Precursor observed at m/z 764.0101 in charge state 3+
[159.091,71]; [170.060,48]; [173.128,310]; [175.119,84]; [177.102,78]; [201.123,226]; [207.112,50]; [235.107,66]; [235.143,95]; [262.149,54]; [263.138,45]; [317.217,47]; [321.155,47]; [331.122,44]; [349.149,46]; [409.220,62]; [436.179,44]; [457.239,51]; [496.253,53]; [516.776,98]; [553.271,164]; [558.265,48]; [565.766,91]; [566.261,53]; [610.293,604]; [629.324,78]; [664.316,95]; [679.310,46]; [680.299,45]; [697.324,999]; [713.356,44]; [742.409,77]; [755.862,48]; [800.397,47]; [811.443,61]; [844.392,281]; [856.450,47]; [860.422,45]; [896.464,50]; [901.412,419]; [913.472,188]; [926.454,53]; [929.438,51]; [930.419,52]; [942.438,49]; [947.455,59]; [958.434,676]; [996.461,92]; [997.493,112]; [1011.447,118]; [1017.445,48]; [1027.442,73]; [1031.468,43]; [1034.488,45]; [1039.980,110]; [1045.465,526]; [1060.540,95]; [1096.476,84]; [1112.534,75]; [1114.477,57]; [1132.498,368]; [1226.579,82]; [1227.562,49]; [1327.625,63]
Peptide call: ISSSKGS[+79.9663]LGGGFSSGGFSGGSFSR
Confidence in the match: 35%
Alternative assignments: ISSS[+79.9663]KGSLGGGFSSGGFSGGSFSR, 30%; ISS[+79.9663]SKGSLGGGFSSGGFSGGSFSR, 30%
Taxon: Homo sapiens
Observed mass: 2289.008 Da
Matched peaks (top candidate): y7+ = 697.324, y10+ = 958.434, y6+ = 610.293, y11+ = 1045.465, y9+ = 901.412, y12+ = 1132.498, a2+ = 173.128, y8+ = 844.392, b2+ = 201.123, b11-H3PO4+ = 913.472, y5+ = 553.271, b11+ = 1011.447, y23-H3PO4++ = 1039.980, b12-H3PO4+ = 1060.540, y22-H3PO4++ = 996.461, y1+ = 175.119, b7-H3PO4+ = 629.324, b8-H3PO4+ = 742.409, internal FS = 235.107, y3+ = 409.220, y2+ = 262.149, y4+ = 496.253, b11-H3PO4++ = 457.239, internal FS-CO = 207.112, b10-H3PO4+ = 856.450, y7-H2O+ = 679.310, internal GGFS = 349.149, y7-NH3+ = 680.299

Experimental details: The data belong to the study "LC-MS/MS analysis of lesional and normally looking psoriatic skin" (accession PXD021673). Sample source (organism): Homo sapiens. Experimental condition: material: healthy skin; clinical group: healthy volunteer. Proteins were cut into peptides with trypsin. The instrument was Q Exactive, and the fragmentation method was HCD.